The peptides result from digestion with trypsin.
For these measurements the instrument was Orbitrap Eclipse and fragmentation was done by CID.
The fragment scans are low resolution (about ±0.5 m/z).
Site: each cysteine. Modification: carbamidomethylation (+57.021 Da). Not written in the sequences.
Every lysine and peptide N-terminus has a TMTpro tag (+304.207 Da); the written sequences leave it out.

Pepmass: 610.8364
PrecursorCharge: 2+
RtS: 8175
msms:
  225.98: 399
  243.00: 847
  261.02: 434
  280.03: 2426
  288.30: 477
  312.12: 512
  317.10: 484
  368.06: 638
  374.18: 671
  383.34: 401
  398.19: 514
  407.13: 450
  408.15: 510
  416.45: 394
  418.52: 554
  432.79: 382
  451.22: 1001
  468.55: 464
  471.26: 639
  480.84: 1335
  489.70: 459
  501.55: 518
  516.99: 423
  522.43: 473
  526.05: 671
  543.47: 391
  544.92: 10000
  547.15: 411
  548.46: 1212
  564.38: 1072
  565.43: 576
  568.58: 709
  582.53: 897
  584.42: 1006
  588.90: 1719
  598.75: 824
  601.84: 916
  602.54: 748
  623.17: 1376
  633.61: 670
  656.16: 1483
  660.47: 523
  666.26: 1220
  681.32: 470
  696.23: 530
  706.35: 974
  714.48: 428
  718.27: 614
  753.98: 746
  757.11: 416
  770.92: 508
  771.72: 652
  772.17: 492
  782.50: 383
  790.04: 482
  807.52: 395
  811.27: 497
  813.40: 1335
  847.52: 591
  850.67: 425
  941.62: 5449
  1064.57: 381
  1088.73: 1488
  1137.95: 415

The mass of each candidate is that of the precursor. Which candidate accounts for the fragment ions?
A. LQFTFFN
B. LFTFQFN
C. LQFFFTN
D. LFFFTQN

B: LFTFQFN. Looking at matched b and y ions, we get 4 for A, 9 for B, 2 for C and 5 for D.

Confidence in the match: almost certain, 99%
Fragment assignments: 280.03 is y2+; 408.15 is y3+; 547.15 is b2-H2O+; 601.84 is parent-H2O++; 656.16 is y5+; 666.26 is b3+; 813.40 is b4+; 941.62 is b5+; 1088.73 is b6+